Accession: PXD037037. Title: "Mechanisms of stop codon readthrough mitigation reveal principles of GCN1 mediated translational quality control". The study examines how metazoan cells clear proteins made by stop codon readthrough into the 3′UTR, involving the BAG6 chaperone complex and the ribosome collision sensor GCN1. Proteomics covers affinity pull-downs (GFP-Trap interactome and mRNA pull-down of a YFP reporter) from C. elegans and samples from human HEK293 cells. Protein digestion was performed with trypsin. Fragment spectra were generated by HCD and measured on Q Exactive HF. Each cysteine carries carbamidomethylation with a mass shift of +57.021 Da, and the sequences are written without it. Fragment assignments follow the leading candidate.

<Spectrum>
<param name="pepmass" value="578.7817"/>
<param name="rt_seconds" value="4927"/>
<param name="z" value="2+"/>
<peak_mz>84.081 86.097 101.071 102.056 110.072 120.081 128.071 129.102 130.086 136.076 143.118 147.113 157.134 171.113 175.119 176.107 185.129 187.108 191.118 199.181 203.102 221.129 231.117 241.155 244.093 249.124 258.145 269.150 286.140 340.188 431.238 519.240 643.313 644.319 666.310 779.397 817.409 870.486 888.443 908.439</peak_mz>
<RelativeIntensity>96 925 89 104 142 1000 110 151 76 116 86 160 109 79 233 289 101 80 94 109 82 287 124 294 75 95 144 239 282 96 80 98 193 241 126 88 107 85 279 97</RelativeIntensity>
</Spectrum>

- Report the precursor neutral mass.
  The calculation (m/z − 1.00728) × 2 returns 1155.549 Da.

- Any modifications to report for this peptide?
  Nope.

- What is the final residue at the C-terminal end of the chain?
  Lysine, i.e. K.

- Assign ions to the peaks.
  - 147.113: y1+
- 519.240: y4+
- 666.310: y5+
- 779.397: y6+
- 908.439: y7+
- 249.124: b2+
- 129.102: y1-H2O+
- 130.086: y1-NH3+
- 258.145: y2-H2O+
- 221.129: a2+
- 244.093: internal NE
- 84.081: immonium K-NH3
- 86.097: immonium L/I
- 102.056: immonium E
- 120.081: immonium F

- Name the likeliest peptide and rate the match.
  FTELFNEEK
Assignment confidence: confident, 99%
Alternatives: none found

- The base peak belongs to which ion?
  The m/z 120.081 peak is immonium F, meaning the immonium ion of phenylalanine.

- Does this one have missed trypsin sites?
  Zero missed sites.